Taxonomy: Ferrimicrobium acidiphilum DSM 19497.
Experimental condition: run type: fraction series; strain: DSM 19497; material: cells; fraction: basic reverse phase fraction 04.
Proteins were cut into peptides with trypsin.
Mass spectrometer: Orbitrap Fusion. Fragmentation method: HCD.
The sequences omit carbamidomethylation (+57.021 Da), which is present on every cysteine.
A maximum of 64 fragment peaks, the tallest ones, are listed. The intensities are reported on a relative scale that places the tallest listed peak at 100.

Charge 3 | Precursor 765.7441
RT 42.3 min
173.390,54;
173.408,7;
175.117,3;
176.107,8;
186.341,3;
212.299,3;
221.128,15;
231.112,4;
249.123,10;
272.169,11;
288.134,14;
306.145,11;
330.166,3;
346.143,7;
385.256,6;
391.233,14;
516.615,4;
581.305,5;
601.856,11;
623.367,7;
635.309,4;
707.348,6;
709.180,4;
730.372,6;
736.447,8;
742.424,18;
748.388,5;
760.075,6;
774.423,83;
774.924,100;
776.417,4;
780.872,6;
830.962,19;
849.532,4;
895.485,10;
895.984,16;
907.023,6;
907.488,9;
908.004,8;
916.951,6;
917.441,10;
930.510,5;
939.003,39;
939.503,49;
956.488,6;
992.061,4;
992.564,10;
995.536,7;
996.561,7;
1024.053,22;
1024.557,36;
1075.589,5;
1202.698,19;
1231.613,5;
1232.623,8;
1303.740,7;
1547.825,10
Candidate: FTGLSELPM[Oxidation]TPQQLLTHLPR
Certainty: almost certain, 99%
Elemental formula: C103H167N27O30S | Calculated mass: 2294.2093 Da | Explained intensity: 74% | Protein: Uncharacterized protein (FEAC_06230, A0A0D8FW54) | Observed mass: 2294.210 Da | Residues whose order the peaks leave open: F1-T2, P8-M9, P11-Q13, T16-H17
Fragment matches:
173.390,54 [?];
173.408,7 [?];
175.117,3 [y1];
176.107,8 [?];
186.341,3 [?];
212.299,3 [?];
221.128,15 [a2];
231.112,4 [b2-H2O];
249.123,10 [b2];
272.169,11 [y2];
288.134,14 [b3-H2O];
306.145,11 [b3];
330.166,3 [LSE internal];
346.143,7 [PM[Oxidation]T internal];
385.256,6 [y3];
391.233,14 [?];
516.615,4 [?];
581.305,5 [?];
601.856,11 [y10++];
623.367,7 [y5];
635.309,4 [b6];
707.348,6 [?];
709.180,4 [?];
730.372,6 [b7-H2O];
736.447,8 [y6];
742.424,18 [y13-CH4SO++];
748.388,5 [b7];
760.075,6 [parent-NH3+++];
774.423,83 [y13++];
774.924,100 [y13++ iso1];
776.417,4 [?];
780.872,6 [?];
830.962,19 [y14++];
849.532,4 [y7];
895.485,10 [y15++];
895.984,16 [y15++ iso1];
907.023,6 [?];
907.488,9 [?];
908.004,8 [?];
916.951,6 [?];
917.441,10 [?];
930.510,5 [?];
939.003,39 [y16++];
939.503,49 [y16++ iso1];
956.488,6 [?];
992.061,4 [y18-CH4SO++];
992.564,10 [?];
995.536,7 [y17++];
996.561,7 [?];
1024.053,22 [y18++];
1024.557,36 [y18++ iso1];
1075.589,5 [?];
1202.698,19 [y10];
1231.613,5 [?];
1232.623,8 [?];
1303.740,7 [y11];
1547.825,10 [y13]